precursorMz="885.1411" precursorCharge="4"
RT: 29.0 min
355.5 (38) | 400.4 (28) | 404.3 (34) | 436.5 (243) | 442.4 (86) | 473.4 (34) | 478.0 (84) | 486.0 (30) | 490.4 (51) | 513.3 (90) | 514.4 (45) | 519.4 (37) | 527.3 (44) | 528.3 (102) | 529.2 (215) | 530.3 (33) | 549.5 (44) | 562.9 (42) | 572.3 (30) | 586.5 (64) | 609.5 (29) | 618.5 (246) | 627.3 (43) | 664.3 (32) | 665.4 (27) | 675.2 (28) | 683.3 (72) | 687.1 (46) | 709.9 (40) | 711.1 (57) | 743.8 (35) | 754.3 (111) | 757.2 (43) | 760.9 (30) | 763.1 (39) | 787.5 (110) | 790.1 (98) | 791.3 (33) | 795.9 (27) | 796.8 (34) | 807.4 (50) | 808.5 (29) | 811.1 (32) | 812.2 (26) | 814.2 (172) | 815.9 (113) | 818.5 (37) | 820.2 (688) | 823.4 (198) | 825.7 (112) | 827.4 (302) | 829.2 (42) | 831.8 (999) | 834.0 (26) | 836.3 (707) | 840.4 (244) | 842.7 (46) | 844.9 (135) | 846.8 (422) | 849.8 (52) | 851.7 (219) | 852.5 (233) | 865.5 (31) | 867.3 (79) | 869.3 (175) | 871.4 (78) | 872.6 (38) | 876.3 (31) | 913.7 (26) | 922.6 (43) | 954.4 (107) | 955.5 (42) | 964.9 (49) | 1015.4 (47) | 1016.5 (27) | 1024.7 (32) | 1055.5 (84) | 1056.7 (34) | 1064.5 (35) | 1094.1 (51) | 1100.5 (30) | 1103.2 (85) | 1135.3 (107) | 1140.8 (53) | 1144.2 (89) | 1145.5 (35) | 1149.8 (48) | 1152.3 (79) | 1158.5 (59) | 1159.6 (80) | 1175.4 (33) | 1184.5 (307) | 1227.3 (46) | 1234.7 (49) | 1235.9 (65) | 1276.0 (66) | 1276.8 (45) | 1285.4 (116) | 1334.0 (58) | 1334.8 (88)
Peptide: [+229.1629]-VAEPGAEATS[+79.9663]STGEES[+79.9663]GSEHPPAVPM[+15.9949]HNK[+229.1629] 45%; [+229.1629]-VAEPGAEATSS[+79.9663]TGEES[+79.9663]GSEHPPAVPM[+15.9949]HNK[+229.1629] 15%; [+229.1629]-VAEPGAEATSST[+79.9663]GEES[+79.9663]GSEHPPAVPM[+15.9949]HNK[+229.1629] 10%; [+229.1629]-VAEPGAEATS[+79.9663]STGEESGS[+79.9663]EHPPAVPM[+15.9949]HNK[+229.1629] 10%
Same sequence; the site is what is uncertain.
Precursor neutral mass: 3536.535 Da
Ion assignments, assuming the first:
490.4,y2
627.3,y3
871.4,y5
436.5,y5(2+)
618.5,y9(2+)
823.4,y13(2+)
1158.5,y19(2+)
529.2,b3
683.3,b5
754.3,b6
442.4,b7(2+)
954.4,b8
1055.5,b9
528.3,b9(2+)
814.2,b15-H3PO4(2+)
1103.2,b20-H3PO4(2+)
1285.4,b24-H3PO4(2+)
530.3,b3+i
872.6,y5+i
955.5,b8+i

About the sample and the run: Organism of origin: Homo sapiens. Experimental condition: strain: HEK293T; material: cells; extract: phosphopeptide enrichment (Fe-NTA); fraction: 5. Enzyme: trypsin. Precursors were fragmented using CID; instrument: Orbitrap Fusion Lumos. The fragment scans are low resolution (about ±0.5 m/z).